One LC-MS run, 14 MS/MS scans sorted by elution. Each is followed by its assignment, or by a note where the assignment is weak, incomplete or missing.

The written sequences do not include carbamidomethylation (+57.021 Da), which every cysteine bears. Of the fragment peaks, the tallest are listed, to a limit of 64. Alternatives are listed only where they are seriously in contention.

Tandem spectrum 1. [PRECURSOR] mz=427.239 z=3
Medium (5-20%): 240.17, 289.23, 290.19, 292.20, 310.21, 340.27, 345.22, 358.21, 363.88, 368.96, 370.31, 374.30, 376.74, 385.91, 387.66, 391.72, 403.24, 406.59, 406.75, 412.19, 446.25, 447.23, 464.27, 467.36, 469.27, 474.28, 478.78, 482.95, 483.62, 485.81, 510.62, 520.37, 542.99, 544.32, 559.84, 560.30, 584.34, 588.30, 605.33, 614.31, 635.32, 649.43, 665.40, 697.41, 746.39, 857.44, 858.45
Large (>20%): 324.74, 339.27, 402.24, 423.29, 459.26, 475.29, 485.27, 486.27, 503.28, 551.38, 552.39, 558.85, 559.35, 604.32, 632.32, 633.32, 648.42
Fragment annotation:
- b_2-H2O, 240.17
- y_2-H2O, 292.20
- y_2, 310.21
- y_5 2+, 324.74
- b_3, 345.22
- b_4, 402.24
- b_4 isotope, 403.24
- y_3, 423.29
- b_9 2+, 485.81
- b_5, 503.28
- y_4, 551.38
- b_6-H2O, 614.31
- b_6, 632.32
- b_6 isotope, 633.32
- y_5, 648.42
- y_5 isotope, 649.43
- b_8, 857.44
Suggested sequence: RTSGTEPKIKY
Match probability: 99%
Mods: none
Molecular formula: C56H94N16O18
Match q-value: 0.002
Neutral mass: 1278.695 Da

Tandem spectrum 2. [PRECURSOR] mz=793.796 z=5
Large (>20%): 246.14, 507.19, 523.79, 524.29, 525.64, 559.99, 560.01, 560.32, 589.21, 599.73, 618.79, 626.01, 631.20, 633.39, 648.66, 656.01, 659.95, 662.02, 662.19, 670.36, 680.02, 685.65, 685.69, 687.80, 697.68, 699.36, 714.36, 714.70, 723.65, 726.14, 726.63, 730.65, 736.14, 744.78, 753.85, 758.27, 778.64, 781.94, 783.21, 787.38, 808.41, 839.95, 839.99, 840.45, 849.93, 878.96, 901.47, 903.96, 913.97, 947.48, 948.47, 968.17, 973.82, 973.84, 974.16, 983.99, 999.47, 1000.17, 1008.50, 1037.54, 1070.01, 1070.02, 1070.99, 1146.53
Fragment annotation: none made
Suggested sequence: not identified
Neutral mass: 3963.944 Da

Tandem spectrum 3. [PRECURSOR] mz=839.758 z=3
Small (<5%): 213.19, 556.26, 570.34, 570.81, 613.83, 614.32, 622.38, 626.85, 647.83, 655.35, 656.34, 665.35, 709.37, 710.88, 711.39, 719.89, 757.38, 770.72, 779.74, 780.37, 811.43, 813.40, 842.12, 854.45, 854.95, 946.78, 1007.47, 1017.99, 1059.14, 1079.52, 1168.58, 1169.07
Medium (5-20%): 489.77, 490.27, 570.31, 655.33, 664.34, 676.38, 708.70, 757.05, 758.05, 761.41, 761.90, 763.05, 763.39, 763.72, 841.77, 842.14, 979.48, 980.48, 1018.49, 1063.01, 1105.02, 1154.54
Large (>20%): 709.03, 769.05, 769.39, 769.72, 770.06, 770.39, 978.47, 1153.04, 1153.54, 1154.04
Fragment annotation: none made
Suggested sequence: no peptide assigned
Neutral mass: 2516.252 Da

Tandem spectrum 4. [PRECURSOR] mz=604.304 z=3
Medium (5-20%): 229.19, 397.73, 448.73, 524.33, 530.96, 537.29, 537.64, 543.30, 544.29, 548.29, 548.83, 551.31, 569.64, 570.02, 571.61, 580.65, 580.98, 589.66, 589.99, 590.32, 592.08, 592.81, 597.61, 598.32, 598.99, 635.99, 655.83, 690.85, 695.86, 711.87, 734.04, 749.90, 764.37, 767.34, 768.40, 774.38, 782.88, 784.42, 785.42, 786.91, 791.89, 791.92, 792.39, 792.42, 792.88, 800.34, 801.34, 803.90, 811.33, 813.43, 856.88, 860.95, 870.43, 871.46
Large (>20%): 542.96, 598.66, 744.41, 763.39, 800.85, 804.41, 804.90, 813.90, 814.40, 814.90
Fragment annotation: none made
Suggested sequence: unidentified
Neutral mass: 1809.890 Da

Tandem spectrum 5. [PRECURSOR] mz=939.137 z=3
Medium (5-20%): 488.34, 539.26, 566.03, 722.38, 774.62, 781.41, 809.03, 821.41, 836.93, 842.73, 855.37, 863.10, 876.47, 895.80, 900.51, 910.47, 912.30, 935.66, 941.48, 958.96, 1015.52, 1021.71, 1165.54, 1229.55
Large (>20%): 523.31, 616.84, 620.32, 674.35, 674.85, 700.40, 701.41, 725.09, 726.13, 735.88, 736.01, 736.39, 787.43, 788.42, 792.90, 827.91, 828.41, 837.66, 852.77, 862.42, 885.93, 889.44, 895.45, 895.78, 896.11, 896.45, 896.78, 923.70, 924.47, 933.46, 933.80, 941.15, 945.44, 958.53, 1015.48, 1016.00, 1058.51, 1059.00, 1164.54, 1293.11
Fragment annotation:
- y_4, 488.34
- b_9 2+, 523.31
- y_6, 700.40
- b_13 2+, 722.38
- y_7, 787.43
- y_15 2+, 792.90
- b_15 2+, 836.93
- y_17 2+, 885.93
- b_25 3+, 895.78
- y_8, 900.51
- parent-H2O 3+, 933.46
- b_8-NH3, 941.48
- b_8 or b_18 2+, 958.53
- y_9, 1015.48
- b_20 2+, 1058.51
- b_22 2+, 1164.54
- b_24 2+, 1293.11
Suggested sequence: VKLKETCVSGEDPTQGADLSPDEKVL
Match probability: 99%
Mods: only the fixed ones
Molecular formula: C119H199N31O45S
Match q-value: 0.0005
Neutral mass: 2814.389 Da

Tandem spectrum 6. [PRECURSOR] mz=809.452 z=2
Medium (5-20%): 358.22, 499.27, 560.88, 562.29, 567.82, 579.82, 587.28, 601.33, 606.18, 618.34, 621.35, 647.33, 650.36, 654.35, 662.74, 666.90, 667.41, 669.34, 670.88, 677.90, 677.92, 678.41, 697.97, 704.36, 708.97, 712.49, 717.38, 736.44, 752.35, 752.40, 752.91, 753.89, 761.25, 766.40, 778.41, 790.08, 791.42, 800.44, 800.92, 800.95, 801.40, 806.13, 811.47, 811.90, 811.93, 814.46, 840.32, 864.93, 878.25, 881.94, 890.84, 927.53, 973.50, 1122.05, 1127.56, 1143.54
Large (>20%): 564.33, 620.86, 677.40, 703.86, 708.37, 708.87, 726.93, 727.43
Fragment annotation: none made
Suggested sequence: unassigned
Neutral mass: 1616.889 Da

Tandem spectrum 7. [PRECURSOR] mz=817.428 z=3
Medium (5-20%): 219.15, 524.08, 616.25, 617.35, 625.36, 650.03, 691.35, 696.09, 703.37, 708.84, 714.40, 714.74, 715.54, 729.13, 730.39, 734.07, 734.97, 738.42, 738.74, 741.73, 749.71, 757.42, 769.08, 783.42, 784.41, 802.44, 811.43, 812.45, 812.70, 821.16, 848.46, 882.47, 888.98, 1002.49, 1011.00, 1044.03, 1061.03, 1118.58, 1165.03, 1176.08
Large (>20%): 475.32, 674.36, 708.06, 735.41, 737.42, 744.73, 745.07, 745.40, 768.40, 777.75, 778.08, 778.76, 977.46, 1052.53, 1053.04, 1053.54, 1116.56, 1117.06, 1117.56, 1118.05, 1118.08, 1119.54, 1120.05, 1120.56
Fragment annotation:
- y_2, 219.15
- y_6, 674.36
- y_12 2+, 696.09
- b_14 2+, 737.42
- b_20 3+, 744.73
- b_21 3+, 778.08
- y_7-H2O, 812.45
- b_16 2+, 888.98
- y_8, 977.46
- b_19 2+, 1052.53
- b_20 2+, 1116.56
- y_20 2+, 1119.54
- y_21 2+, 1176.08
Suggested sequence: VLSTPAHIQIGDIQM(+15.99)RPTEQVT
Match probability: 90%
Mods: oxidation on M15
Molecular formula: C105H176N30O35S
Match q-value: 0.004
Neutral mass: 2449.262 Da

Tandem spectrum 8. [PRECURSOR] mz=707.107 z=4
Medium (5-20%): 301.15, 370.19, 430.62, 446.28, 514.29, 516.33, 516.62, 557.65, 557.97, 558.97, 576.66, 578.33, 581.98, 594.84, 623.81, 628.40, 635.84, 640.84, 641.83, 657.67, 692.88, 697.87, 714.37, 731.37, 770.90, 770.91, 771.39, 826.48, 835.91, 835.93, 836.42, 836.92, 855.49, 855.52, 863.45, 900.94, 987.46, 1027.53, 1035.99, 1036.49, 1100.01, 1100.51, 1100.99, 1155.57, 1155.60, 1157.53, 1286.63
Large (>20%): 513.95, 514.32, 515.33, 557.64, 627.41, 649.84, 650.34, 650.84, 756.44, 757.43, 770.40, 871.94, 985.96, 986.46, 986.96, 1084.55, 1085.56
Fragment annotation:
- b_13 3+, 513.95
- y_4, 514.32
- y_4 isotope, 515.33
- y_11 2+, 578.33
- y_5, 627.41
- y_5 isotope, 628.40
- b_11 2+, 649.84
- y_6, 756.44
- y_6 isotope, 757.43
- b_13 2+, 770.40
- b_14 2+, 835.91
- y_7, 855.49
- b_18 2+, 985.96
- y_9, 1027.53
- y_10, 1084.55
- y_10 isotope, 1085.56
- b_20 2+ or y_20-H2O 2+, 1100.01
- y_11, 1155.60
- y_12, 1286.63
Suggested sequence: RLPKNETDESQIQMAGGDVELPREL
Match probability: 99%
Mods: none
Molecular formula: C118H197N35O43S
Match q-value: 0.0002
Neutral mass: 2824.399 Da

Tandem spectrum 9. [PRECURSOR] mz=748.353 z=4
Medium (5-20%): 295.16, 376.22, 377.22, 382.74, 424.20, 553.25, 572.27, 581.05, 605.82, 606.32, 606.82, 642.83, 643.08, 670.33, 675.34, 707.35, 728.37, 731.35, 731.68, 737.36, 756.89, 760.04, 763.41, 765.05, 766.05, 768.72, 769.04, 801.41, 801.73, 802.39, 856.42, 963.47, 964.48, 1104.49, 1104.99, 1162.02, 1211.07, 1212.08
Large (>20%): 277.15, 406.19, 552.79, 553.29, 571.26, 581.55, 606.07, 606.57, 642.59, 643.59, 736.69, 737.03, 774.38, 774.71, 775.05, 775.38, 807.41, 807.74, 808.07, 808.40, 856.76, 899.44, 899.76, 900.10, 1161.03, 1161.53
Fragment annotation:
- y_2, 295.16
- y_3, 424.20
- b_9 2+, 552.79
- y_4, 571.26
- y_4 isotope, 572.27
- y_5, 670.33
- b_19 3+, 736.69
- b_6, 763.41
- b_20 3+, 774.71
- b_21 3+, 807.74
- b_22 3+, 856.76
- b_23 3+, 899.76
- b_19 2+, 1104.99
- b_20 2+, 1161.53
- b_21 2+, 1211.07
Suggested sequence: RLMHPQPEDPAKESYQDANLVFEEF
Match probability: 90%
Mods: none
Molecular formula: C133H196N34O43S
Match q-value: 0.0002
Neutral mass: 2989.383 Da

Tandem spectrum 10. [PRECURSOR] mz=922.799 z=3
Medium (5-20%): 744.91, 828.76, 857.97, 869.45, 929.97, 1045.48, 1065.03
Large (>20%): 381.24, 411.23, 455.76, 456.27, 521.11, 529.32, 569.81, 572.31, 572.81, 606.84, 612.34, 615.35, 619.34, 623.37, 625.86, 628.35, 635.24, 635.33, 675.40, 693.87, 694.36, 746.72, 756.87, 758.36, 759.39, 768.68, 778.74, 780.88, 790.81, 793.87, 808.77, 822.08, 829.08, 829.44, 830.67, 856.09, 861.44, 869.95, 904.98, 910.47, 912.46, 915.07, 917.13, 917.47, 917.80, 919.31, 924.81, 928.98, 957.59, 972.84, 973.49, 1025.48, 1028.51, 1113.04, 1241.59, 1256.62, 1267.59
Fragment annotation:
- y_3, 381.24
- y_8 2+, 455.76
- y_10 2+, 569.81
- y_5, 623.37
- b_11 2+, 628.35
- b_12 2+, 693.87
- y_15 2+, 869.95
- y_8, 910.47
- parent-H2O 3+, 917.13
- b_16 2+, 928.98
- b_17 2+, 957.59
- y_9, 1025.48
- b_9, 1028.51
- y_19 2+, 1113.04
- y_21 2+, 1241.59
- y_11, 1267.59
Suggested sequence: SVVEQEKLDNLMLELDGTENKSKF
Match probability: 99%
Mods: none
Molecular formula: C119H196N30O43S
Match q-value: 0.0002
Neutral mass: 2765.375 Da

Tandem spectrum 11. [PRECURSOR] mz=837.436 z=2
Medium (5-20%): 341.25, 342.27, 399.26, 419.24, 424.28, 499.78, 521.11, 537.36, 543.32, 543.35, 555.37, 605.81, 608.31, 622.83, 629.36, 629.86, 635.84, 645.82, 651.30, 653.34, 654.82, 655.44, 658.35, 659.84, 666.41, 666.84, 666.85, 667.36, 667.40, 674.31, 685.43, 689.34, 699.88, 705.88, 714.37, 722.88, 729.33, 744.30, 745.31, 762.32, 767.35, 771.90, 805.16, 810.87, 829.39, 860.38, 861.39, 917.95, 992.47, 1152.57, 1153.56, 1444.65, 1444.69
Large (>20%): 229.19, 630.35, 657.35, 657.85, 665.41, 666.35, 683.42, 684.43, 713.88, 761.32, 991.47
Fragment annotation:
- b_3, 341.25
- a_6, 655.44
- b_6-H2O, 665.41
- b_6, 683.42
- b_6 isotope, 684.43
- y_8, 991.47
- b_10, 1152.57
Suggested sequence: QVLQTLPEENYQVL
Match probability: 75%
Neutral mass: 1672.857 Da

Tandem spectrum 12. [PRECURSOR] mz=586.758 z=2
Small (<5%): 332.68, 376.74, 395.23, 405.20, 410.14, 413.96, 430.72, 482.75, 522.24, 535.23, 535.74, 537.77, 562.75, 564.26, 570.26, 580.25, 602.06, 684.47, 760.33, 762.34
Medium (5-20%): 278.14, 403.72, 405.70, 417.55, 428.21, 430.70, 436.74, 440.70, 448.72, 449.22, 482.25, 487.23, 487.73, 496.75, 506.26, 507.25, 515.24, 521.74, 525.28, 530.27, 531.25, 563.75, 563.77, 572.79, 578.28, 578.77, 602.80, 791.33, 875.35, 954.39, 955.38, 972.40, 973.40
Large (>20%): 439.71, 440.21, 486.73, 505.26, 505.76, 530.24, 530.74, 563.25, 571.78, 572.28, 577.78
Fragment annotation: none made
Suggested sequence: no peptide assigned
Neutral mass: 1171.501 Da

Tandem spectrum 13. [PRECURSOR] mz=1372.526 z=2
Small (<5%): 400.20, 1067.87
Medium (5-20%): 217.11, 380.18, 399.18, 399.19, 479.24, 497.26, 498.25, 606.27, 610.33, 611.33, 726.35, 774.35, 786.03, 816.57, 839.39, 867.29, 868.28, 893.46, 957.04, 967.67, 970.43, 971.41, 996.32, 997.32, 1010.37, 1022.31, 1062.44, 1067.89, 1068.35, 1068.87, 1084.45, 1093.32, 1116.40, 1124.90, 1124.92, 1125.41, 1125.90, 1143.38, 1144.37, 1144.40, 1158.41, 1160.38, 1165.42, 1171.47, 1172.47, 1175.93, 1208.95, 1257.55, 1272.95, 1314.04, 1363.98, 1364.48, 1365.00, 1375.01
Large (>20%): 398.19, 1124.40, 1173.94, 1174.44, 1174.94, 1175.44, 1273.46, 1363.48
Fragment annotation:
- y_3-H2O, 380.18
- y_3, 398.19
- y_3 isotope, 399.18
- y_4-H2O, 479.24
- y_4, 497.26
- y_5, 610.33
- y_5 isotope, 611.33
- y_7, 839.39
- b_8, 867.29
- y_8, 970.43
- b_9, 996.32
- b_9 isotope, 997.32
- y_9, 1084.45
- b_10, 1143.38
- y_10, 1171.47
- y_10 isotope, 1172.47
- parent-H2O 2+, 1363.48
Suggested sequence: TGEGMDEM(+15.99)EFTEAESNMNDLVSEY
Match probability: 50%
Alternative assignments: TGEGM(+15.99)DEMEFTEAESNMNDLVSEY (40%)
Localization is not certain.
Neutral mass: 2743.037 Da

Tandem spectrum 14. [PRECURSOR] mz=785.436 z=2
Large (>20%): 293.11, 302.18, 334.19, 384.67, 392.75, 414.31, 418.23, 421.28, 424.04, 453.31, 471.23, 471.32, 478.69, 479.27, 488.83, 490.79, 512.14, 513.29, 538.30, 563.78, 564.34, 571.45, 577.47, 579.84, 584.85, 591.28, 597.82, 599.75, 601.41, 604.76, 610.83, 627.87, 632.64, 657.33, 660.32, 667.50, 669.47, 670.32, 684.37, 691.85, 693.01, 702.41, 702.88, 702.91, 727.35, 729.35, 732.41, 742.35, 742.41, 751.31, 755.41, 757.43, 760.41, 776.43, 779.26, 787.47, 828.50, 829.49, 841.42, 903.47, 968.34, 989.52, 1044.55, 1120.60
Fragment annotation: none made
Suggested sequence: unassigned
Neutral mass: 1568.857 Da

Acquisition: The sample under study is from Homo sapiens. Proteogenomic atlas of the healthy human neural retina, combining long-read RNA sequencing, whole-genome sequencing and shotgun proteomics to find novel transcript and protein isoforms. Neural retina from three donors without visual impairment was digested with several proteases to maximise coverage and searched against a custom database of predicted novel open reading frames. Recorded for this sample: material: neural retina; clinical group: healthy (no visual impairment). The sample was digested using chymotrypsin. Data were collected on timsTOF Pro 2. Low-resolution MS/MS; allow 0.5 m/z on fragment masses.